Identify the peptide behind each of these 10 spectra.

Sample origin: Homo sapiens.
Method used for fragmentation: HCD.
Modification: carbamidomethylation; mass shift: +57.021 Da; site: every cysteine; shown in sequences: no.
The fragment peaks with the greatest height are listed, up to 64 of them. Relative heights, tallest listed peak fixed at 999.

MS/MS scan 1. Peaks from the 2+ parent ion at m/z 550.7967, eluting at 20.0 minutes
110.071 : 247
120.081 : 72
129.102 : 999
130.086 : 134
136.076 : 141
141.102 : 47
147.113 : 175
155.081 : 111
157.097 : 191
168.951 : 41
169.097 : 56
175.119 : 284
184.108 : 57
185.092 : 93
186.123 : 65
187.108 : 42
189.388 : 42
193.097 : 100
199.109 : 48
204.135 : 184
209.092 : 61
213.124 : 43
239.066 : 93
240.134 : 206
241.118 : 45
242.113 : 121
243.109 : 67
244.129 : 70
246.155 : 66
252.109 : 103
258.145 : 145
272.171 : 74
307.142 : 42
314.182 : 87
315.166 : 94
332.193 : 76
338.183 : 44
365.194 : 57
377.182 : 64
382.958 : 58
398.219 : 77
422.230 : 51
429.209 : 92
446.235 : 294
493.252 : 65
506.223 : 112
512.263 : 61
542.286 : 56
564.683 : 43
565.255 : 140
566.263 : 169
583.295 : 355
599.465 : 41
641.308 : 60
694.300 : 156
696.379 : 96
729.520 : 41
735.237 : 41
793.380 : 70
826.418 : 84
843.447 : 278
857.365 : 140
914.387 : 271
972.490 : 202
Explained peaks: y1+ +K (147.113), y2+ +G (204.135), y3+ +Q (332.193), y4+ +N (446.235), y5+ +H (583.295), y6+ +L (696.379), y7+ +F (843.447), y7++ (422.230), y8+ +E (972.490), b2+ +KE (258.145), y1-H2O+ (129.102), y1-NH3+ (130.086), y2-H2O+ (186.123), y2-NH3+ (187.108), y3-H2O+ (314.182), y3-NH3+ (315.166), y4-NH3+ (429.209), y5-NH3+ (566.263), y7-NH3+ (826.418), b2-H2O+ (240.134), b2-NH3+ (241.118), precursor-NH3++ (542.286), int. NQ (243.109), int. HN (252.109), int. LHN (365.194), int. FLH (398.219), int. LHNQ (493.252), int. FLHN (512.263), H immonium (110.071), F immonium (120.081)
Best candidate: KEFLHNQGK (99%)
Modifications: none | Molecular formula: C49H77N15O14 | Explained intensity: 60% | Backbone bonds with an ion: 8 of 8

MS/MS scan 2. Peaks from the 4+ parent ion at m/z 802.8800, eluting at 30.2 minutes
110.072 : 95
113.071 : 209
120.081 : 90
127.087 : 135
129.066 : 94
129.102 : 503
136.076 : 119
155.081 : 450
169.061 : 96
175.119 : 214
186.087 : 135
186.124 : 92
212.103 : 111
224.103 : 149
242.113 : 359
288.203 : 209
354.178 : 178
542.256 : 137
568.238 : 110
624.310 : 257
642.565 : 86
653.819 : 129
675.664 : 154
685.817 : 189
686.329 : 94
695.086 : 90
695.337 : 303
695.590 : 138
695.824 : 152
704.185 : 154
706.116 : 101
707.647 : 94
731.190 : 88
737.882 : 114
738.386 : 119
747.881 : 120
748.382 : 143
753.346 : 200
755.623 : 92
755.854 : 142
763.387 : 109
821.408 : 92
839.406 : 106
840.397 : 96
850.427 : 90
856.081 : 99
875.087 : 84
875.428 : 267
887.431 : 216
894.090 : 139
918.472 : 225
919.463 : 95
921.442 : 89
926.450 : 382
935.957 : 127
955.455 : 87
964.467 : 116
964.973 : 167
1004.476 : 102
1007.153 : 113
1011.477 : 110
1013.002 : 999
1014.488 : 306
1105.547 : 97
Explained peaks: y1+ +R (175.119), y10+ (918.472), y19++ (887.431), y20++ +P (935.957), y20+++ (624.310), y21++ +G (964.467), y22++ +P (1013.002), y22+++ (675.664), y24++ +GK (1105.547), y28+++ (856.081), y29+++ +G (875.087), y30+++ +G (894.090), y31+++ +P (926.450), y32+++ +S (955.455), y22-NH3++ (1004.476), b2-CH4SO+ (224.103), int. PGG (212.103), int. PGS (242.113), int. PGSDGK (542.256), y21++ M+1 (964.973)
Best candidate: (carb)-M(ox)PGSPGGPGSDGKPGPPGSQGESGRPGPPGPSGPR (90%)
Modifications: carbamylation on the N-terminus and oxidation on M1 | Molecular formula: C132H206N44O48S | Explained intensity: 39% | Backbone bonds with an ion: 12 of 34

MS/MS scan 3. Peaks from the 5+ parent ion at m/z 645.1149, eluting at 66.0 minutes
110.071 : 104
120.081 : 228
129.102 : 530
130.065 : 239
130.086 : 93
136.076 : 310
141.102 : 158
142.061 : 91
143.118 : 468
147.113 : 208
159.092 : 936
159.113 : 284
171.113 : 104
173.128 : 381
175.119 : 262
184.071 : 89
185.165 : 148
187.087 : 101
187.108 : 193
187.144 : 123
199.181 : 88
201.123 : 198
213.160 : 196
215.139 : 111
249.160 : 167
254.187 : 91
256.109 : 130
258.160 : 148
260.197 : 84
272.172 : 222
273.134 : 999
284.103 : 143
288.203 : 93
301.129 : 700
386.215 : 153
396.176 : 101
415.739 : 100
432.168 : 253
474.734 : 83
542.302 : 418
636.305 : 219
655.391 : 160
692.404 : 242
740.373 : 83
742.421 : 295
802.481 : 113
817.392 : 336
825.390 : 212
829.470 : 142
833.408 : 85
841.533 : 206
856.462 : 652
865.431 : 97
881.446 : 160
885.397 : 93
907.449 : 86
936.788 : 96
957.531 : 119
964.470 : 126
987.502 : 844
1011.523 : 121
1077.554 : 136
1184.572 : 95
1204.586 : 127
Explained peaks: y1+ +R (175.119), y2+ +P (272.172), y3+ +N (386.215), y5+ +GV (542.302), y6+ +L (655.391), y7+ +S (742.421), y8+ +N (856.462), y9+ +M (987.502), b2-H2O+ (284.103), int. NWM (432.168), F immonium (120.081), W immonium (159.092)
Best candidate: DWGALEGETREERTFRNWMNSLGVNPR with an M+1 precursor (90%)
Modifications: none | Molecular formula: C138H210N44O44S | Explained intensity: 32% | Backbone bonds with an ion: 8 of 26

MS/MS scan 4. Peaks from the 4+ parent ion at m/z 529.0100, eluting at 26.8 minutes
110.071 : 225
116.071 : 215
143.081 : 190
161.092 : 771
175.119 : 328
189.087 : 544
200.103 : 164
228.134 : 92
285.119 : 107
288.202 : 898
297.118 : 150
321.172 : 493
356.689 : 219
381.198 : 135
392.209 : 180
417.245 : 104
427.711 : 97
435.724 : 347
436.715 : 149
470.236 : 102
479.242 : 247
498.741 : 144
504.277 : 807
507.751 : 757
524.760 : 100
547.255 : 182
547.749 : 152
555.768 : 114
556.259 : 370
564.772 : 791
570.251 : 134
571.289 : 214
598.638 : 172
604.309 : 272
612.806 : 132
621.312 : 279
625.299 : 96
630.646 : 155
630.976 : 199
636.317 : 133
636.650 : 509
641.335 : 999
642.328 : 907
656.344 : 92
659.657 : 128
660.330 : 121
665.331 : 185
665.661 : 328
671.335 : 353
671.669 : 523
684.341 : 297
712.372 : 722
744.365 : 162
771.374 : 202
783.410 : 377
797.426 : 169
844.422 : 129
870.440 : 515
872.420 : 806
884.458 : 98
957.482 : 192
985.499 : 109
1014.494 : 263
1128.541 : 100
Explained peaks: y1+ +R (175.119), y2+ +I (288.202), y3+ +E (417.245), y4+ +S (504.277), y5+ +H (641.335), y5++ (321.172), y6+ +A (712.372), y6++ (356.689), y7+ +A (783.410), y7++ (392.209), y8+ +S (870.440), y8++ (435.724), y9+ +S (957.482), y9++ (479.242), y10+ +G (1014.494), y10++ (507.751), y11+ +N (1128.541), y11++ (564.772), y12++ +L (621.312), y16+++ (571.289), y17+++ +V (604.309), y9-H2O++ (470.236), y10-H2O++ (498.741), y11-H2O++ (555.768), y11-NH3++ (556.259), y12-NH3++ (612.806), int. AA (143.081), int. LN (228.134), H immonium (110.071)
Best candidate: (carb)-AGMVREGQLNGSSAAHSEIR (99%)
Modifications: carbamylation on the N-terminus | Molecular formula: C84H141N31O31S | Explained intensity: 54% | Backbone bonds with an ion: 14 of 19

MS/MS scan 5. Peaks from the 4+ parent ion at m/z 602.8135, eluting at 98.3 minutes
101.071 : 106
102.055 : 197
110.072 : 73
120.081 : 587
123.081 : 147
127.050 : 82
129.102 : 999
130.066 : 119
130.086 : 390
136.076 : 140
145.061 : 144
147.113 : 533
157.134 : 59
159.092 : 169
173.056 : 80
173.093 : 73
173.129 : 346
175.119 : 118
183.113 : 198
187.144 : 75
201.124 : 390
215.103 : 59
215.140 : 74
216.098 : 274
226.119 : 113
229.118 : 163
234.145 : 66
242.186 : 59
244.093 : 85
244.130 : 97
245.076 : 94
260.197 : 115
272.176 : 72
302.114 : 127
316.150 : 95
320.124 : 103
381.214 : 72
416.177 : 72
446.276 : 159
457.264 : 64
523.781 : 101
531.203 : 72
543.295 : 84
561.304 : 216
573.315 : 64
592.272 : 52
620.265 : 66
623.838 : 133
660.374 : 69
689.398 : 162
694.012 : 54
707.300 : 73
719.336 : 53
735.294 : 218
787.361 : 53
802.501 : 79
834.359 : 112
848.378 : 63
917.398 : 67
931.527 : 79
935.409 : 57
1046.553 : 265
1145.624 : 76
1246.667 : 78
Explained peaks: y1+ +K (147.113), y2+ +I (260.197), y3+ +W (446.276), y4+ +D (561.304), y5+ +K (689.398), y7+ +EL (931.527), y8+ +D (1046.553), y8++ (523.781), y9+ +V (1145.624), y9++ (573.315), y10+ +T (1246.667), y10++ (623.838), y18+++ (694.012), y1-H2O+ (129.102), y1-NH3+ (130.086), y2-H2O+ (242.186), y4-H2O+ (543.295), y7-H2O++ (457.264), int. TVD (316.150), int. DGF (320.124), int. DGDK (416.177), E immonium (102.055), F immonium (120.081), W immonium (159.092)
Best candidate: SKIDGDKDGFVTVDELKDWIK (95%)
Modifications: none | Molecular formula: C108H170N26O36 | Explained intensity: 52% | Backbone bonds with an ion: 10 of 20

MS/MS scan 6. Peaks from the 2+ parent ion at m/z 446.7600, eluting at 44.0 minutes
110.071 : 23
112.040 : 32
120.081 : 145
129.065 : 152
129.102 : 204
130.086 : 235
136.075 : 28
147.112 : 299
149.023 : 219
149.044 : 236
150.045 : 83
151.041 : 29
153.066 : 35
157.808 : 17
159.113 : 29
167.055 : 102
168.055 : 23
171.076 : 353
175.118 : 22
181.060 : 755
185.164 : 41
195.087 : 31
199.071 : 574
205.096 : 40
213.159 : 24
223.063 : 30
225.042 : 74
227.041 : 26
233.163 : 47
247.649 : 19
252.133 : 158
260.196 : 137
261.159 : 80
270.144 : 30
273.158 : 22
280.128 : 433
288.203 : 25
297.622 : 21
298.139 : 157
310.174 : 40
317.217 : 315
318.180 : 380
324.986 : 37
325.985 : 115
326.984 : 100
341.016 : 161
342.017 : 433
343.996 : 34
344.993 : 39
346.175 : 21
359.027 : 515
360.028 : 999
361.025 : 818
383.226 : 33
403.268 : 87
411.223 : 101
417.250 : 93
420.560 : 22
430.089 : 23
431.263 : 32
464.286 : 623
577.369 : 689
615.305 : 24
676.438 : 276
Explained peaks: y1+ +K (147.112), y2+ +L (260.196), y3+ +G (317.217), y4+ +F (464.286), y5+ +I (577.369), y6+ +V (676.438), y1-H2O+ (129.102), y1-NH3+ (130.086), b2-H2O+ (199.071), b3-H2O+ (298.139), b4-H2O+ (411.223), int. IFG (318.180), int. VIFG (417.250), int. IFGL (431.263), F immonium (120.081)
Best candidate: (ac)-SSVIFGLK (99%)
Modifications: acetylation on the N-terminus | Molecular formula: C42H69N9O12 | Explained intensity: 39% | Backbone bonds with an ion: 6 of 7

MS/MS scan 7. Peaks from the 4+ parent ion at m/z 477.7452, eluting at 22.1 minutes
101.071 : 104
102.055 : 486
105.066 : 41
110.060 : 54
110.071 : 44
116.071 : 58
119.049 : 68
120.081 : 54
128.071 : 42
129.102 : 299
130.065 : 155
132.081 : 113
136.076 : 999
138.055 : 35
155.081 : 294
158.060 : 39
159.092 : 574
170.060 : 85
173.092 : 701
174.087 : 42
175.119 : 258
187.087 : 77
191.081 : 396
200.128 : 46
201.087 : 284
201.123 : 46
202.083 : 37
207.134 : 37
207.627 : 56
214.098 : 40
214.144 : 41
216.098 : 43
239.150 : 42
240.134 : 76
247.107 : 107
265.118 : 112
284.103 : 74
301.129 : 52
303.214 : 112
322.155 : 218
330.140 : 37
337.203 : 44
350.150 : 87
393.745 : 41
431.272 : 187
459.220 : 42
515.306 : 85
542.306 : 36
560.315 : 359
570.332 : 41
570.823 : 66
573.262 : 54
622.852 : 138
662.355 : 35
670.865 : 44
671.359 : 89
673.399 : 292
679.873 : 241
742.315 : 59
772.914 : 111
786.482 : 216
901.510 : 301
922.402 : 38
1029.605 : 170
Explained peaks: y1+ +R (175.119), y2+ +K (303.214), y3+ +Q (431.272), y4+ +E (560.315), y5+ +L (673.399), y5++ (337.203), y6+ +L (786.482), y6++ (393.745), y7+ +D (901.510), y8+ +K (1029.605), y8++ (515.306), y10++ +SQ (622.852), y11++ +N (679.873), y12++ +W (772.914), b2+ +AE (201.087), y3-NH3++ (207.627), y4-H2O+ (542.306), y9-H2O++ (570.332), y9-NH3++ (570.823), y11-H2O++ (670.865), y11-NH3++ (671.359), a2+ (173.092), int. NS-CO (174.087), int. NS (202.083), int. SQ (216.098), int. WN (301.129), int. YW-CO (322.155), int. NSQ (330.140), int. YW (350.150), int. SQKD (459.220), Q immonium (101.071), E immonium (102.055), Y immonium (136.076), W immonium (159.092)
Best candidate: AEYWNSQKDLLEQKR (99%)
Modifications: none | Molecular formula: C84H130N24O27 | Explained intensity: 71% | Backbone bonds with an ion: 12 of 14

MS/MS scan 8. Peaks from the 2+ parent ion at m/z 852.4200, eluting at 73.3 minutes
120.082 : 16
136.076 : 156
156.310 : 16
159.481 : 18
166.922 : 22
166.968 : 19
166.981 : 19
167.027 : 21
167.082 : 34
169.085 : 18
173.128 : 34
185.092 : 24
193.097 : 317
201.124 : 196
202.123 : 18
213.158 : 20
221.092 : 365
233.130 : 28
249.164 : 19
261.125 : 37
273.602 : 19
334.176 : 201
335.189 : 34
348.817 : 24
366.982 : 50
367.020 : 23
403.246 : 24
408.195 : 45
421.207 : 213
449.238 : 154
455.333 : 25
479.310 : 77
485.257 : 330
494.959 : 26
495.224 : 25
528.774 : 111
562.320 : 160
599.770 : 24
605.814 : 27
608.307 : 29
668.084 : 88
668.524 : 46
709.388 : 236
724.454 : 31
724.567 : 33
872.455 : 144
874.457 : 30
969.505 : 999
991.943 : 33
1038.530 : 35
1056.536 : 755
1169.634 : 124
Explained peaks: y3+ +TSK (335.189), y4+ +N (449.238), y5+ +I (562.320), y6+ +F (709.388), y7+ +Y (872.455), y8+ +P (969.505), y8++ (485.257), y9+ +S (1056.536), y9++ (528.774), y10+ +I (1169.634), y9-H2O+ (1038.530), b7-NH3++ (408.195), int. SP-H2O (167.082), int. IS-CO (173.128), int. SP (185.092), int. GY-CO (193.097), int. IS (201.124), int. GY (221.092), int. PY-CO (233.130), int. PY (261.125), int. GYI (334.176), int. GYIS (421.207), int. SPYF (495.224), F immonium (120.082), Y immonium (136.076)
Best candidate: (carb)-DRGYISPYFINTSK (90%)
Modifications: carbamylation on the N-terminus | Molecular formula: C77H114N20O24 | Explained intensity: 86% | Backbone bonds with an ion: 8 of 13

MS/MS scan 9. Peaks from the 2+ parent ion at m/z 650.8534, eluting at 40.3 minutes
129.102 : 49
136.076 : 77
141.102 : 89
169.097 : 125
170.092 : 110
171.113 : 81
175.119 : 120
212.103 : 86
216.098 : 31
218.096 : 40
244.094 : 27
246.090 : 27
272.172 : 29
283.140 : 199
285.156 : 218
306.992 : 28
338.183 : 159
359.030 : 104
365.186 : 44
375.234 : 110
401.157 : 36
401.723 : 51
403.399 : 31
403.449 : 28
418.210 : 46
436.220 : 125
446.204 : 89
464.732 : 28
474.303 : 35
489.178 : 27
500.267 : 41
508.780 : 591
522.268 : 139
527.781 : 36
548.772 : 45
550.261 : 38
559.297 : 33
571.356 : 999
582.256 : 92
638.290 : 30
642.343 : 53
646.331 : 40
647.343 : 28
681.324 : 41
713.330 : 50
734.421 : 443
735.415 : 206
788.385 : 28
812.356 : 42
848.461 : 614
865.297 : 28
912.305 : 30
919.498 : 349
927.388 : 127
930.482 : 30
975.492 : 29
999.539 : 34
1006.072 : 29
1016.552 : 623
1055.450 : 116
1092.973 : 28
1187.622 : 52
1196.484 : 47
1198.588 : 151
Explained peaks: y1+ +R (175.119), y3+ +SI (375.234), y4+ +V (474.303), y5+ +P (571.356), y6+ +Y (734.421), y7+ +N (848.461), y8+ +A (919.498), y9+ +P (1016.552), y9++ (508.780), y11+ +GN (1187.622), b2+ +LG (171.113), b3+ +N (285.156), y9-NH3++ (500.267), b4-NH3+ (365.186), b5-NH3+ (436.220), b6-NH3+ (550.261), b7-NH3+ (713.330), precursor-NH3++ (642.343), int. PA-CO (141.102), int. PA (169.097), int. NP (212.103), int. NPA (283.140), int. PANY (446.204), Y immonium (136.076)
Best candidate: LGNPANYPVSIR (99%)
Modifications: none | Molecular formula: C58H93N17O17 | Explained intensity: 70% | Backbone bonds with an ion: 10 of 11

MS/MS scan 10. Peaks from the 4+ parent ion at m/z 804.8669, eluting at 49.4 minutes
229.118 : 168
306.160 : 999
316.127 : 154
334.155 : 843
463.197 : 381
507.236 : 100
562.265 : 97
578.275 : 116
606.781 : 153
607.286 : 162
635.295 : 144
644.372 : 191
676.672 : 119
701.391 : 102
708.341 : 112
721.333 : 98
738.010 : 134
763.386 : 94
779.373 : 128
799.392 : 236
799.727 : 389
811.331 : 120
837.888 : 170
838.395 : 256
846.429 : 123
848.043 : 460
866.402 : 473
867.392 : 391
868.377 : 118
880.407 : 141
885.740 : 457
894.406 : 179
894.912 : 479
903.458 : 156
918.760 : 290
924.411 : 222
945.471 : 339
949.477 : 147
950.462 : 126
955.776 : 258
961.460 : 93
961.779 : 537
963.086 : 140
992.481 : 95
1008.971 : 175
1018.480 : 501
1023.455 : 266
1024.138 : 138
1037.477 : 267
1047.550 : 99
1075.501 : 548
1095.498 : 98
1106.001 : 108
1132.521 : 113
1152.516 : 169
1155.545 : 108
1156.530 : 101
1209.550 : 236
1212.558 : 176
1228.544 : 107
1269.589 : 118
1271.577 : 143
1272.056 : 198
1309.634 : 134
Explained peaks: y9+ (1075.501), y10+ +G (1132.521), y11+ +H (1269.589), y11++ (635.295), y16++ (894.912), y18++ +ID (1008.971), y19++ +G (1037.477), y20++ +H (1106.001), y23++ +SDE (1271.577), y23+++ (848.043), y24+++ +I (885.740), y25+++ +V (918.760), y26+++ +E (961.779), b2+ +FW (334.155), b3+ +E (463.197), b4+ +V (562.265), y15-NH3++ (837.888), a2+ (306.160), y15-NH3++ M+1 (838.395)
Best candidate: FWEVISDEHGIDPTGTYHGDSDLQ(deam)LDRI (90%)
Modifications: deamidation on Q24 | Molecular formula: C142H206N36O50 | Explained intensity: 45% | Backbone bonds with an ion: 11 of 27